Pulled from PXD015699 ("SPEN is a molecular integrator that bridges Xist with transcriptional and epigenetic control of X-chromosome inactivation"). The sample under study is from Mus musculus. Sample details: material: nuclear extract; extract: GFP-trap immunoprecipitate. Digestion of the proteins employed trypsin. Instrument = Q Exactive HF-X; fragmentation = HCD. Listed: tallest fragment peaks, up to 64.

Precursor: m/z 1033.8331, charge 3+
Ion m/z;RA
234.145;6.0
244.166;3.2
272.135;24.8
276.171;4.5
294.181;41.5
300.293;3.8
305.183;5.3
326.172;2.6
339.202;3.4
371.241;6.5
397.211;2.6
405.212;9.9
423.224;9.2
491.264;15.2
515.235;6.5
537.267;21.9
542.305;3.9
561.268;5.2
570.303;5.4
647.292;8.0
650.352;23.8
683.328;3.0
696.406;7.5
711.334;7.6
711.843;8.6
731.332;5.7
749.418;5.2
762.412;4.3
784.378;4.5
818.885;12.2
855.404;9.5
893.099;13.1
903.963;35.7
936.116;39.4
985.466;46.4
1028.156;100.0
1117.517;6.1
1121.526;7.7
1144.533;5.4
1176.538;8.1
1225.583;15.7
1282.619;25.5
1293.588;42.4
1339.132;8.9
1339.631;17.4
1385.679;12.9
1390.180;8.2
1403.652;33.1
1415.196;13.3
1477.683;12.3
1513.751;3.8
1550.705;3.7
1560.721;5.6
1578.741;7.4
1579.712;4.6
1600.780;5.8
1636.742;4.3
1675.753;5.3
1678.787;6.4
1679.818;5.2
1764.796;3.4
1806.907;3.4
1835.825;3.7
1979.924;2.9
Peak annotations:
mz,ion
1028.156,precursor-NH3³⁺
1293.588,b12
294.181,y2
903.963,y14²⁺
1403.652,b24²⁺
272.135,b2
650.352,y5
537.267,y4
1339.631,b23²⁺ M+1
1225.583,b21²⁺
818.885,b15²⁺
405.212,y3-H2O
423.224,y3
1339.132,b23²⁺
647.292,b12²⁺
1121.526,b10
711.334,b13²⁺
515.235,b4
749.418,y6
561.268,b10²⁺
276.171,y2-H2O
1636.742,b15
1806.907,y14
1764.796,b16
683.328,b6
Top candidate: RDGWPAMGIHGDKSQQERDWVLNEFK (0.99)
PTMs: none
Matched intensity: 57%
Bond coverage: 13 of 25
Observed mass: 3098.477 Da
Residues the ladder does not order: R1-D2, G3-W4, P5-A6, M7-H10, G11-D12, S14-Q15, E17-W20, F25-K26